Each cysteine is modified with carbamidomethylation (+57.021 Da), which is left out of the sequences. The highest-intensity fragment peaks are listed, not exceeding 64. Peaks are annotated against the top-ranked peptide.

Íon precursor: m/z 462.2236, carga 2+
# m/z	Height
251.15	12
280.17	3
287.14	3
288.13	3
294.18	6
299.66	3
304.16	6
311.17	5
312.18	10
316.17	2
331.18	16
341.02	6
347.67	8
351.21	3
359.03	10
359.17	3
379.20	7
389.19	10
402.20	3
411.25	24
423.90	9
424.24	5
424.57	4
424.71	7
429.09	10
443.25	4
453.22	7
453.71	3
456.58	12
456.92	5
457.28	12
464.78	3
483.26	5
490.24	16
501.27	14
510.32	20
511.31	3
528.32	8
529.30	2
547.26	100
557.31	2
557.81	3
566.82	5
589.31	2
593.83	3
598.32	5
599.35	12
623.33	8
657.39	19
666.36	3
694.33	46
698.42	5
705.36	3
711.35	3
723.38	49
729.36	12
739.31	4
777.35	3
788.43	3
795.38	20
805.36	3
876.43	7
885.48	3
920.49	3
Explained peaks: y2-NH3 287.14, y2 304.16, y5 2+ 347.67, y6-H2O 2+ 389.19, y7-H2O 2+ 424.71, p-H2O 2+ 453.22, p-NH3 2+ 453.71, y3 490.24, y4 547.26, y5 694.33, y6 795.38
Best match: GATFGWER
Posterior probability: 0.98
Could also be: none
Chemical formula: C42H58N12O12
Error: +3.2 ppm
Matched intensity: 37%
Bond coverage: 5 of 7
Taxon: Myxococcus xanthus
Neutral mass: 922.433 Da
Stretches of unproven order: G1-A2, E7-R8

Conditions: Source species: Myxococcus xanthus DK 1622. Conditions of this sample: strain: DK1622 background; material: cells. The digestion used trypsin. Setup: Orbitrap Exploris 480, HCD.